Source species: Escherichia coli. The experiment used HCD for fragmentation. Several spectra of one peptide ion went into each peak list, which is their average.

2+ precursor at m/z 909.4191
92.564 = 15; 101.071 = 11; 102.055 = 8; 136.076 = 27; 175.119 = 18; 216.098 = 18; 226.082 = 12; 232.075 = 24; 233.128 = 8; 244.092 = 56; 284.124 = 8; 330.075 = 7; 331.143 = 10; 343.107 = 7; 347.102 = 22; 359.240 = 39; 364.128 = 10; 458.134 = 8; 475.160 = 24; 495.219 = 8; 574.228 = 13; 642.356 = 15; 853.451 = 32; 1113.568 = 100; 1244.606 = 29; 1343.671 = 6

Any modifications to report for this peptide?
None.

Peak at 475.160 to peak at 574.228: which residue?
gap=99.068; residue=valine (V); residue mass=99.068

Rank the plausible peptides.
NECQVMPYPNPADIAR
How sure: near certain

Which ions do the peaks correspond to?
imm(Q) at 101.07; imm(E) at 102.06; imm(Y) at 136.08; y1 at 175.12; a2 at 216.10; b2-H2O at 226.08; int(CQ) at 232.08; b2 at 244.09; int(PAD) at 284.12; b3-NH3 at 330.08; int(CQV) at 331.14; b3 at 347.10; y3 at 359.24; b4-NH3 at 458.13; b4 at 475.16; int(PNPAD) at 495.22; b5 at 574.23; y6 at 642.36; y8 at 853.45; y10 at 1113.57; y11 at 1244.61; y12 at 1343.67

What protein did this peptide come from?
Dipeptide-binding protein (dppA, P23847), residues 260 to 275.

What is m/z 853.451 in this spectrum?
m/z: 853.451 | Ion: y8 | Description: the last 8 residues (PNPADIAR), charge 1+

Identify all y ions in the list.
y1, y3, y6, y8, y10, y11 and y12.